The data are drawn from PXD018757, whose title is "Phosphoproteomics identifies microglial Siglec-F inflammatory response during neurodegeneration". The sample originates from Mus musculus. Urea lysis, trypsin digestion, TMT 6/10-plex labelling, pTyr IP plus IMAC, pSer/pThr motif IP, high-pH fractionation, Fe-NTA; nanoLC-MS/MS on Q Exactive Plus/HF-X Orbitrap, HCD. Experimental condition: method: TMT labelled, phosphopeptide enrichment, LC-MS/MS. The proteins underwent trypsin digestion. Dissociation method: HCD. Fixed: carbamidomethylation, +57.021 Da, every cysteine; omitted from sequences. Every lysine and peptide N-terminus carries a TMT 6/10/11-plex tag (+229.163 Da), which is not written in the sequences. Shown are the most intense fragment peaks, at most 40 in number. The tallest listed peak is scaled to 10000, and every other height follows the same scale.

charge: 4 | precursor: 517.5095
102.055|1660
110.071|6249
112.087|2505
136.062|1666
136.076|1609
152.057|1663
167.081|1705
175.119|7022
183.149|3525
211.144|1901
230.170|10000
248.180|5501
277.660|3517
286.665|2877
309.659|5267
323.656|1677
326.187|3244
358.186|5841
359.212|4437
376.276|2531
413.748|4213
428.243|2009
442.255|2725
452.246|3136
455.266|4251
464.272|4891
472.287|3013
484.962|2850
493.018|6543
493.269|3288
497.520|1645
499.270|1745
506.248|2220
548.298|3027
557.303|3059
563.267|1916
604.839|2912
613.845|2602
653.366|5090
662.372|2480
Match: EM(ox)GT(ph)PLADTPTRPVTR
How sure: 80%
Competing matches: EM(ox)GTPLADT(ph)PTRPVTR, probability 15%
These differ only in where the modification sits.
Source protein: Dihydropyrimidinase-related protein 5 (Dpysl5, Q9EQF6) | Precursor neutral mass: 2066.009 Da
Ions assigned for the first candidate:
| m/z | ion |
|---|---|
| 102.055 | immonium E |
| 112.087 | immonium R-NH3 |
| 175.119 | y1 |
| 183.149 | internal PL-CO |
| 211.144 | internal PL |
| 230.170 | intact tag |
| 359.212 | b1 |
| 413.748 | y7(2+) |
| 455.266 | y4-NH3 |
| 464.272 | y8(2+) |
| 472.287 | y4 |
| 493.018 | p-H3PO4(4+) |
| 493.269 | p-H3PO4(4+) iso1 |
| 499.270 | b3-CH4SO |
| 506.248 | b2 |
| 548.298 | y10-H2O(2+) |
| 557.303 | y10(2+) |
| 563.267 | b3 |
| 604.839 | y11-H2O(2+) |
| 613.845 | y11(2+) |
| 653.366 | y12-H2O(2+) |
| 662.372 | y12(2+) |